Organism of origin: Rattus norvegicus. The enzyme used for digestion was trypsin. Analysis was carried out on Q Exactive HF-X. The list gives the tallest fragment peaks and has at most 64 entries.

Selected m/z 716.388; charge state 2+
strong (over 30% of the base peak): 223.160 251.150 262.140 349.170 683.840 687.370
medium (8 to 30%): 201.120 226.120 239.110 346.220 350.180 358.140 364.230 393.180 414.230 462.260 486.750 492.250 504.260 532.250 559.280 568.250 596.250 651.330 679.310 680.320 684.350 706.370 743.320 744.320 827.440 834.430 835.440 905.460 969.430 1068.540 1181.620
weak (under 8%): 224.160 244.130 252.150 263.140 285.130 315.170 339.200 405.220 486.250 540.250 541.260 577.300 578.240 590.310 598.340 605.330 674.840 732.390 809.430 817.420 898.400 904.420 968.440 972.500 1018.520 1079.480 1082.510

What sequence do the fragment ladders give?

A precursor at m/z 716.388 with charge 2+ means a neutral mass of 1430.761 Da.

y ions, from the C-terminus, starting at water plus a proton (19.018):
y2 262.140: +243.122 = perhaps D + K, or R + S (order unknown)
y3 393.180: +131.040 = M
y4 492.250: +99.070 = V
y5 605.330: +113.080 = L/I
y6 706.370: +101.040 = T
y7 834.430: +128.060 = Q
y8 905.460: +71.030 = A
y9 1068.540: +163.080 = Y
y10 1181.620: +113.080 = L/I
Spacing between the final y ion and MH+: 250.15 = perhaps H + L/I (order unknown)

b series | from N-terminus | start H+ (1.007):
b2 251.150: +250.143 = perhaps H + L/I (order unknown)
b3 364.230: +113.080 = L/I
b5 598.340: +234.110 = perhaps A + Y, or F + S, or H + P (order unknown)
b7 827.440: +229.100 = perhaps Q + T (order unknown)

From these steps alone: [250.143 Da]LYAQTLVM[243.122 Da]. Leu and Ile weigh the same, so both are written L.

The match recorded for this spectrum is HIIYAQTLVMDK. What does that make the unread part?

250.143: HI, 250.143 by calculation
243.122: DK, 243.122 by calculation
Its calculated mass is 1430.759 Da, and the precursor gives 1430.761.

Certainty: 0.99
What each peak is: 262.140 y2, 393.180 y3, 492.250 y4, 605.330 y5, 706.370 y6, 834.430 y7, 905.460 y8, 1068.540 y9, 1181.620 y10, 251.150 b2, 364.230 b3, 598.340 b5, 827.440 b7, 414.230 b7^2+, 244.130 y2-H2O, 817.420 y7-NH3, 346.220 b3-H2O, 809.430 b7-H2O, 405.220 b7-H2O^2+, 462.260 b8-NH3^2+, 577.300 b10-NH3^2+